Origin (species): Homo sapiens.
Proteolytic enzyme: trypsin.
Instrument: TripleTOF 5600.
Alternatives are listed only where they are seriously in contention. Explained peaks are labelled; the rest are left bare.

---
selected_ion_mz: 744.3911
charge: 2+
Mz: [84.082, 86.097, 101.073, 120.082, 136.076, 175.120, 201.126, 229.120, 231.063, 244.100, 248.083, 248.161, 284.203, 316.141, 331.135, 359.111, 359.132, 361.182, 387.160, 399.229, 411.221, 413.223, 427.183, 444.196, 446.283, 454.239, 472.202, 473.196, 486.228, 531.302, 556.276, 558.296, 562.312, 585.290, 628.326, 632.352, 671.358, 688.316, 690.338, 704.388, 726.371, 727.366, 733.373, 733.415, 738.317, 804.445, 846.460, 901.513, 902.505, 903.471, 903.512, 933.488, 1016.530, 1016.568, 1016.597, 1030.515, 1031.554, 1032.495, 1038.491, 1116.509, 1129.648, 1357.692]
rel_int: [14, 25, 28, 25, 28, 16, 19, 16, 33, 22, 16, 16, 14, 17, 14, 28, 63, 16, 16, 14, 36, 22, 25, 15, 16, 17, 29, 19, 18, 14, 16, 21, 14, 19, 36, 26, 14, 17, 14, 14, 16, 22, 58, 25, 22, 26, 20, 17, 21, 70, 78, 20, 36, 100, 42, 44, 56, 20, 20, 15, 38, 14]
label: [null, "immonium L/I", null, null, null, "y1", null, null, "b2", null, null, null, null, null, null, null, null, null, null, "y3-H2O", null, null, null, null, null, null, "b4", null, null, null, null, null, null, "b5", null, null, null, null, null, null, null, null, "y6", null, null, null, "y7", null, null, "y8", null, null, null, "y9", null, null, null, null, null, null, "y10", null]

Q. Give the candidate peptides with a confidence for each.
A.
#1 DDQILGLTSQLER (confidence 99%)

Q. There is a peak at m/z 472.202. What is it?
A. Peak m/z 472.202 -> b4: the first 4 residues (DDQI), charge 1+.